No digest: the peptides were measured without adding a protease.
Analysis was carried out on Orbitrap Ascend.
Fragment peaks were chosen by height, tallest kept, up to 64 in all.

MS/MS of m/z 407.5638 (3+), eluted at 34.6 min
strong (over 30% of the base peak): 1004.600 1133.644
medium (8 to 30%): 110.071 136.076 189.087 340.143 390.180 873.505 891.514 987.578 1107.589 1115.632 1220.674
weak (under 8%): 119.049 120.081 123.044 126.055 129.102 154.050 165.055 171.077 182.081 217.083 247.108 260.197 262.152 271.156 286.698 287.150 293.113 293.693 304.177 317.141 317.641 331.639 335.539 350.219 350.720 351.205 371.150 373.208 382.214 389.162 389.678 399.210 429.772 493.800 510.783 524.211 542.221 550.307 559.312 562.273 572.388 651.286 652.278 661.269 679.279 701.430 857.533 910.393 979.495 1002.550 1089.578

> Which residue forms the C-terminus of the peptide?
L/I = leucine or isoleucine.

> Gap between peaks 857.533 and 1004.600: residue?
The observed gap, 147.067, agrees with the residue mass of phenylalanine (F), 147.068.

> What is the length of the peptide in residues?
Its length is 10 residues.

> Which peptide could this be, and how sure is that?
SEFREGVRKI
Probability correct: 0.99

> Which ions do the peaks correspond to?
120.08 is imm(F); 189.09 is a2; 217.08 is b2; 260.20 is y2; 286.70 is y5++; 304.18 is int(FR); 335.54 is y8+++; 493.80 is y8-H2O++; 572.39 is y5; 701.43 is y6; 857.53 is y7; 987.58 is y8-NH3; 1004.60 is y8; 1089.58 is b9; 1115.63 is y9-H2O; 1133.64 is y9; 1220.67 is prec